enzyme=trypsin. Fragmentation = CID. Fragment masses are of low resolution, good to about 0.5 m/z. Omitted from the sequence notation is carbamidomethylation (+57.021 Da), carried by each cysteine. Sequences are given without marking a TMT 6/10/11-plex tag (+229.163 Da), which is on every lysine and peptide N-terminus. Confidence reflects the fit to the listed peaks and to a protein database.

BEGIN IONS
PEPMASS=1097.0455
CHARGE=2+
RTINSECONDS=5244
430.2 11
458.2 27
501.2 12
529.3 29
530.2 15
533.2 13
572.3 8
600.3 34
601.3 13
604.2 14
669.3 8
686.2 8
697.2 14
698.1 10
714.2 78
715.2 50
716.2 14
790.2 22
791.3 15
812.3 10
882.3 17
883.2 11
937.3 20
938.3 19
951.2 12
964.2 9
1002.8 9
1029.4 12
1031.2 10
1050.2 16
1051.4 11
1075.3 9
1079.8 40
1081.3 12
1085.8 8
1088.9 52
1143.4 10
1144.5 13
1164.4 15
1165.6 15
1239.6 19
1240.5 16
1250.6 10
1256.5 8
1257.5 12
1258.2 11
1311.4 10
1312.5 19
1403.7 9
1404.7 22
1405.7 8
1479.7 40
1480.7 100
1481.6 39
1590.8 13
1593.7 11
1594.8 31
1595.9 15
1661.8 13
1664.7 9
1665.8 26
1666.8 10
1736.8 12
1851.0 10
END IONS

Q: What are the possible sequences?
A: NNAANPAFNLFWAGWDR
Probability: 0.99
Runners-up: n/a

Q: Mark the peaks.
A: a2 at 430.2; b2 at 458.2; a3 at 501.2; b3 at 529.3; y4 at 533.2; a4 at 572.3; b4 at 600.3; b4 M+1 at 601.3; y5 at 604.2; a5 at 686.2; b5-NH3 at 697.2; b5 at 714.2; y6 at 790.2; b7 at 882.3; b7 M+1 at 883.2; y7 at 937.3; b8 at 1029.4; y8 at 1050.2; y8 M+1 at 1051.4; precursor-NH3++ at 1088.9; b9 at 1143.4; y9 at 1164.4; b10-NH3 at 1239.6; b10-NH3 M+1 at 1240.5; b10 at 1256.5; y10 at 1311.4; b11 at 1403.7; y12 at 1479.7; y13 at 1593.7; y14 at 1664.7